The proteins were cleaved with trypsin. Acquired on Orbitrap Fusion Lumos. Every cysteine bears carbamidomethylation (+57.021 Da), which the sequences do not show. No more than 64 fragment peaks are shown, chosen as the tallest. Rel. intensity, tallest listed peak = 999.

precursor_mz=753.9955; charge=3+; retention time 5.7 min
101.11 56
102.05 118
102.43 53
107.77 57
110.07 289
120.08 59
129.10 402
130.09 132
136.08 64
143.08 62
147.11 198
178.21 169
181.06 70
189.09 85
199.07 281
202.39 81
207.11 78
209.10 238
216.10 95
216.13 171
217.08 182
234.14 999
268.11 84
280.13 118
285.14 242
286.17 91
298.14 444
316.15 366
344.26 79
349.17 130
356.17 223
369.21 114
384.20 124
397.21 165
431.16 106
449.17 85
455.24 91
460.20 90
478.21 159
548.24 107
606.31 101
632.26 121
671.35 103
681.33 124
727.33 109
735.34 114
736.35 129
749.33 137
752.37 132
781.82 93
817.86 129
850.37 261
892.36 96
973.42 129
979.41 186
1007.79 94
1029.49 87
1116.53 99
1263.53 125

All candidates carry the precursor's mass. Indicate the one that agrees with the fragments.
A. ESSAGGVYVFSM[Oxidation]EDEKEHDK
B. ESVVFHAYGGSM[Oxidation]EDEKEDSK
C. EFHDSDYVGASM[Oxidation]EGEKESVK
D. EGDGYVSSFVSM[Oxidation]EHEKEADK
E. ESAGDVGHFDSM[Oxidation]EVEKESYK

ESVVFHAYGGSM[Oxidation]EDEKEDSK, candidate B. Matched b and y ions stand at 4 for A, 10 for B, 1 for C, 1 for D and 3 for E.

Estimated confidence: high
Fragment assignments: 147.11 -> y1, 234.14 -> y2, 349.17 -> y3, 478.21 -> y4, 606.31 -> y5, 735.34 -> y6, 850.37 -> y7, 979.41 -> y8, 217.08 -> b2, 316.15 -> b3, 129.10 -> y1-H2O, 130.09 -> y1-NH3, 216.13 -> y2-H2O, 460.20 -> y4-H2O, 199.07 -> b2-H2O, 298.14 -> b3-H2O, 397.21 -> b4-H2O, 681.33 -> b6-H2O, 752.37 -> b7-H2O, 1029.49 -> b10-H2O, 1116.53 -> b11-H2O, 1263.53 -> b12-H2O, 632.26 -> b12-H2O(2+), 102.05 -> a1, 189.09 -> a2, 209.10 -> HA internal, 285.14 -> FH internal, 286.17 -> SVV internal, 356.17 -> FHA internal, 384.20 -> VFH internal, 455.24 -> VFHA internal, 101.11 -> immonium K, 110.07 -> immonium H, 120.08 -> immonium F, 136.08 -> immonium Y